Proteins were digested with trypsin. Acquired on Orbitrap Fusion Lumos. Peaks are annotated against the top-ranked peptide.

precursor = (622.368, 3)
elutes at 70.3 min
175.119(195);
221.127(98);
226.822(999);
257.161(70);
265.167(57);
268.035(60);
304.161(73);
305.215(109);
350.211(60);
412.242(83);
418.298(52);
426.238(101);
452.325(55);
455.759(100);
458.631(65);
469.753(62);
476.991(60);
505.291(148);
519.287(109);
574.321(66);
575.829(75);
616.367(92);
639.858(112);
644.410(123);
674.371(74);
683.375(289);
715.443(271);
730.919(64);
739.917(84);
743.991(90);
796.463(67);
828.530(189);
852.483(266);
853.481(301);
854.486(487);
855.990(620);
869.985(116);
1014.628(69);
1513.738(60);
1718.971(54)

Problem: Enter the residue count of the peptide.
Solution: 15 residues in total.

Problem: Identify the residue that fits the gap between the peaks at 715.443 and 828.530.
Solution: The residue matching the gap of 113.087 is leucine or isoleucine (L/I), residue mass 113.084.

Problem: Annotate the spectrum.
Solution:
- y1, 175.12
- y6, 644.41
- y7, 715.44
- y8, 828.53
- y10, 1014.63
- b5++, 426.24
- b6++, 469.75
- b7++, 519.29
- b8++, 575.83
- b10++, 639.86
- b11++, 683.38
- b12++, 739.92
- b13++, 796.46
- y2-NH3, 257.16
- b11-H2O++, 674.37
- b12-H2O++, 730.92
- p-H2O+++, 616.37
- intact tag, 305.22

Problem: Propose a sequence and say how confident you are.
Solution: (+304.21)-RFGGESVLAGSIIVR [secure]